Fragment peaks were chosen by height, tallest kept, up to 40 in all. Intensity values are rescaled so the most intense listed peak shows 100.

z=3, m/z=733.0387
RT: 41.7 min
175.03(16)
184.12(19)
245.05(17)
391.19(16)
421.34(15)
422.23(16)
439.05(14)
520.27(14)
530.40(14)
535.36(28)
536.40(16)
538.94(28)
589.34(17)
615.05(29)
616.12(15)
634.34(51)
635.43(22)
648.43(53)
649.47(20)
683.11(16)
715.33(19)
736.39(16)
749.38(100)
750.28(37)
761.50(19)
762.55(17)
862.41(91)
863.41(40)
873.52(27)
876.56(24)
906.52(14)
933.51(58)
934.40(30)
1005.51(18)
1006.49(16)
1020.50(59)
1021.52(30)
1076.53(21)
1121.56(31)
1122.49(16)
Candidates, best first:
* NPPILILDEATSALDNESER | very strong
Mods: none
Intensity explained: 78%
Observed mass: 2196.094 Da
Ion assignments: {"175.03": "y1", "391.19": "y3", "520.27": "y4", "634.34": "y5", "749.38": "y6", "862.41": "y7", "933.51": "y8", "1020.50": "y9", "1121.56": "y10", "422.23": "b4", "535.36": "b5", "648.43": "b6", "761.50": "b7", "876.56": "b8", "1005.51": "b9", "1076.53": "b10", "538.94": "b10(2+)", "589.34": "b11(2+)", "184.12": "a2", "635.43": "y5 iso1", "649.47": "b6 iso1", "750.28": "y6 iso1", "863.41": "y7 iso1", "934.40": "y8 iso1", "1021.52": "y9 iso1", "1122.49": "y10 iso1"}

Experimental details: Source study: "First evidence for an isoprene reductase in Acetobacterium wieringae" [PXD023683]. Sample details: organism: enrichment culture (Acetobacterium wieringae and Comamonas sp.); material: cells; medium: H2/bicarbonate minimal medium; treatment: no isoprene; time: 10 days. The enzyme used for digestion was trypsin. Instrument: Orbitrap Fusion Lumos; fragmentation: HCD. The fragment scans are low resolution (about ±0.5 m/z).